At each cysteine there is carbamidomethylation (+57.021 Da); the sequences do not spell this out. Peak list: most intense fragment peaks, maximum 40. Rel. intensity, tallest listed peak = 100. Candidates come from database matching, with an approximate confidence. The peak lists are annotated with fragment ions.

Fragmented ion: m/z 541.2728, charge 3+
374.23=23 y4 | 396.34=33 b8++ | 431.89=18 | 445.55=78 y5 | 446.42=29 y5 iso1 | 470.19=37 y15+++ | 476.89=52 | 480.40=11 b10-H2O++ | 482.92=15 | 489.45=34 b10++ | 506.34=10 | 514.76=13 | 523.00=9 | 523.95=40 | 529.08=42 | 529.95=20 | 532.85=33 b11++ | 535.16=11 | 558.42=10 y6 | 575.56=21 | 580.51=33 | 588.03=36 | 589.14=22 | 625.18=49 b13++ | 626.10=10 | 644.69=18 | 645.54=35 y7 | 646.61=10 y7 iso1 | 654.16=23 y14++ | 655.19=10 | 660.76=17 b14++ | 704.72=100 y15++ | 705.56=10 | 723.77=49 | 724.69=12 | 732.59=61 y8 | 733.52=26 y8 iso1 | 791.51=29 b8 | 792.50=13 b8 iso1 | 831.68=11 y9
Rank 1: DVTGHGSHVSSIAAGAR [99%]
Modifications: none; Chemical formula: C66H108N24O24; Calculated mass: 1620.7968 Da; Precursor mass error: -0.2 ppm; Bond coverage: 9 of 16; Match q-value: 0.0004; Observed mass: 1620.797 Da; Residues whose order the peaks leave open: D1-V2, G4-H8, G15-R17

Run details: The origin of the sample is Selaginella moellendorffii. Proteolysis was carried out with trypsin. The experiment used Orbitrap Fusion Lumos as its mass spectrometer. Fragment masses are of low resolution, good to about 0.5 m/z.